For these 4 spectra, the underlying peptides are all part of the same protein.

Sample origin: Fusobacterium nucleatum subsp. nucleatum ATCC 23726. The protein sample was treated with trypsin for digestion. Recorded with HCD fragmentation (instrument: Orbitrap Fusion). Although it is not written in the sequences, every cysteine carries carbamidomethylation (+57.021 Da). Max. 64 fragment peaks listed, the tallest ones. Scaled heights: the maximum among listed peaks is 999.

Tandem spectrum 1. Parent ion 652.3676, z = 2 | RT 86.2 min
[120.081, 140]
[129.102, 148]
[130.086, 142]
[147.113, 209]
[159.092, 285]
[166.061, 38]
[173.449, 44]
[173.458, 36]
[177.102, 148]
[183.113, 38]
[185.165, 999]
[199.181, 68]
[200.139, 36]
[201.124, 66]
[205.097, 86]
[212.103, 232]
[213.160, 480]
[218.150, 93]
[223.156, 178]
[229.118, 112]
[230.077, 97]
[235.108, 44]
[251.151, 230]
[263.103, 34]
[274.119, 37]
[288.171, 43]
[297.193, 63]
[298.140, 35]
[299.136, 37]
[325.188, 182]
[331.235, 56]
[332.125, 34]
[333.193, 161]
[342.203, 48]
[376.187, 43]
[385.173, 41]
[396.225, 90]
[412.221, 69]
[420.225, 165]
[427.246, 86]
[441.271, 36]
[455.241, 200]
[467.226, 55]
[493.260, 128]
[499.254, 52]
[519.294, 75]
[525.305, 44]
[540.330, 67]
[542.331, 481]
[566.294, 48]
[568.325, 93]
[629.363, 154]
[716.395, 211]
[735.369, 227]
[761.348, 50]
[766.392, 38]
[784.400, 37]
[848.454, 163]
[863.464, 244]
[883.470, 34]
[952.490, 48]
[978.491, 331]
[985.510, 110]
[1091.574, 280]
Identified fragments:
147.113  y1+ +K
218.150  y2+ +A
331.235  y3+ +I
542.331  y5+ +PN
629.363  y6+ +S
716.395  y7+ +S
863.464  y8+ +F
978.491  y9+ +D
1091.574  y10+ +I
213.160  b2+ +VI
441.271  b4+ +ID
129.102  y1-H2O+
130.086  y1-NH3+
200.139  y2-H2O+
201.124  y2-NH3+
525.305  y5-NH3+
185.165  a2+
212.103  internal PN
229.118  internal ID
235.108  internal FS
263.103  internal DF
299.136  internal SPN
325.188  internal PNI
342.203  internal IID
376.187  internal IDF
396.225  internal PNIA
412.221  internal SPNI
120.081  Imm-F
Best candidate: VIIDFSSPNIAK
P(correct): 99%
Probably mixed in: GFIHISEVSWK (2+, m/z 651.85): b2+ 205.097, y2+ 333.193, y3+ 420.225, b4+ 455.241, y4+ 519.294, b5+ 568.325, y6+ 735.369, b7+ 784.400, y7+ 848.454, b8+ 883.470, y8+ 985.510

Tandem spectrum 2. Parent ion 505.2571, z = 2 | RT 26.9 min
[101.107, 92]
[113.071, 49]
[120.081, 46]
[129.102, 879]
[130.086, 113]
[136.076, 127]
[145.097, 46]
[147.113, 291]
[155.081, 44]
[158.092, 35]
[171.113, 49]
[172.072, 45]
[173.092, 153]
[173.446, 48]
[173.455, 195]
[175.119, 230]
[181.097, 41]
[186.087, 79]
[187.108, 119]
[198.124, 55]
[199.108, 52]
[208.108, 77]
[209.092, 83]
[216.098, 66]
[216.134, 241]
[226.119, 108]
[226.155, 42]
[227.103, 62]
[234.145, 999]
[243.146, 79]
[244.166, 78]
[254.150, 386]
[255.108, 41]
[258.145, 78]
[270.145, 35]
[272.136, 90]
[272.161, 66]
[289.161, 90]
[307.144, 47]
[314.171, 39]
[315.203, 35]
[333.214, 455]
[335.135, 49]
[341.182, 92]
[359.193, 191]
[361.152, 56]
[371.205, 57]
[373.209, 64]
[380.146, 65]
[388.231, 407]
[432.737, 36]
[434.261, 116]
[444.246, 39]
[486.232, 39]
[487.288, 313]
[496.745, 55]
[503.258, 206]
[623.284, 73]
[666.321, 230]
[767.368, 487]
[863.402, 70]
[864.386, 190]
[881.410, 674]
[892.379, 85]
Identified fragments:
175.119  y1+ +R
289.161  y2+ +N
388.231  y3+ +V
503.258  y4+ +D
666.321  y5+ +Y
767.368  y6+ +T
881.410  y7+ +N
243.146  b2+ +KN
158.092  y1-NH3+
272.136  y2-NH3+
371.205  y3-NH3+
486.232  y4-NH3+
863.402  y7-H2O+
864.386  y7-NH3+
226.119  b2-NH3+
101.107  a1+
496.745  precursor-NH3++
380.146  internal TYD
136.076  Imm-Y
Best candidate: KNTYDVNR
P(correct): 99%

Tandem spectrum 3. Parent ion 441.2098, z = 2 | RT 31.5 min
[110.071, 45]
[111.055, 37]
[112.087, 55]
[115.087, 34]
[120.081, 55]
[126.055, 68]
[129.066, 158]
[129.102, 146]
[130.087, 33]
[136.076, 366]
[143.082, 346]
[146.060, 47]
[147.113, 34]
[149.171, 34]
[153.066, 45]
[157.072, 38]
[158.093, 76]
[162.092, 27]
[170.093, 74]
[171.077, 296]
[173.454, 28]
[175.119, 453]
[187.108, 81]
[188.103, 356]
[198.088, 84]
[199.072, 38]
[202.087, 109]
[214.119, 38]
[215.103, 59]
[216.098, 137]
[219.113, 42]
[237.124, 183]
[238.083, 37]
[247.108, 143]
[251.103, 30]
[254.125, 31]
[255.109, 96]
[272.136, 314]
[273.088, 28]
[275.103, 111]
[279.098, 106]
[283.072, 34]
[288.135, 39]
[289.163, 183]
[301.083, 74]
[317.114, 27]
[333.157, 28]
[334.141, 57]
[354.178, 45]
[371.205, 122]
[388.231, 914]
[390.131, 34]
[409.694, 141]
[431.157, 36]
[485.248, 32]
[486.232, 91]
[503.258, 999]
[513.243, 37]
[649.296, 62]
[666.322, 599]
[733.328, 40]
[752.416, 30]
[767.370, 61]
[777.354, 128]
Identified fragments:
175.119  y1+ +R
289.163  y2+ +N
388.231  y3+ +V
503.258  y4+ +D
666.322  y5+ +Y
767.370  y6+ +T
216.098  b2+ +NT
158.093  y1-NH3+
272.136  y2-NH3+
371.205  y3-NH3+
485.248  y4-H2O+
486.232  y4-NH3+
649.296  y5-NH3+
198.088  b2-H2O+
199.072  b2-NH3+
188.103  a2+
187.108  internal DV-CO
214.119  internal VN
215.103  internal DV
251.103  internal YD-CO
279.098  internal YD
112.087  Imm-R-NH3
136.076  Imm-Y
Best candidate: NTYDVNR
P(correct): 99%

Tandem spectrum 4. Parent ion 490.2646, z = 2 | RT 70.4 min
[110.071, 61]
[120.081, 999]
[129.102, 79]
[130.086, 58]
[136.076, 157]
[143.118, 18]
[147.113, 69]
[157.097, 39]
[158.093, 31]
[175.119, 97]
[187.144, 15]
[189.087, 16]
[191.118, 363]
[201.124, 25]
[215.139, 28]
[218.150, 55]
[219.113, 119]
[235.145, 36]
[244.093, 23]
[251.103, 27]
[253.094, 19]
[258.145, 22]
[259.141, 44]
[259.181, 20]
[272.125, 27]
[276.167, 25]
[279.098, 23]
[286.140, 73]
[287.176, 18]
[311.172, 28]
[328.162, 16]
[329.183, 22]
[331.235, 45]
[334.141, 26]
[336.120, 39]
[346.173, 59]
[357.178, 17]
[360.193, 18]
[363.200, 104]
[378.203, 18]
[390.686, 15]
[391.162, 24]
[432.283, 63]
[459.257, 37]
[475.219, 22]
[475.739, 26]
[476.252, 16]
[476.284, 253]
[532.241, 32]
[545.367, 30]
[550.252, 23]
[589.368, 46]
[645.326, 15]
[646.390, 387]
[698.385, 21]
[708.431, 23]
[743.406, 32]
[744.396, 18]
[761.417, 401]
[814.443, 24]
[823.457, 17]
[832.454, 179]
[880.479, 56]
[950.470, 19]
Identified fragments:
175.119  y1+ +R
276.167  y2+ +T
363.200  y3+ +S
476.284  y4+ +L
589.368  y5+ +I
646.390  y6+ +G
761.417  y7+ +D
832.454  y8+ +A
219.113  b2+ +FA
334.141  b3+ +D
391.162  b4+ +G
158.093  y1-NH3+
259.141  y2-NH3+
346.173  y3-NH3+
459.257  y4-NH3+
743.406  y7-H2O+
744.396  y7-NH3+
814.443  y8-H2O+
191.118  a2+
189.087  internal ST
201.124  internal LS
244.093  internal ADG
286.140  internal DGI
357.178  internal ADGI
120.081  Imm-F
Best candidate: FADGILSTR
P(correct): 99%

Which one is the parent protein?
Arginine--tRNA ligase (argS, Q8RG14).

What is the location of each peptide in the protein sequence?
VIIDFSSPNIAK (116-127), KNTYDVNR (321-328), NTYDVNR (322-328), FADGILSTR (367-375).

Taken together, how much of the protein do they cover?
Covered residues: 29/569 (5%).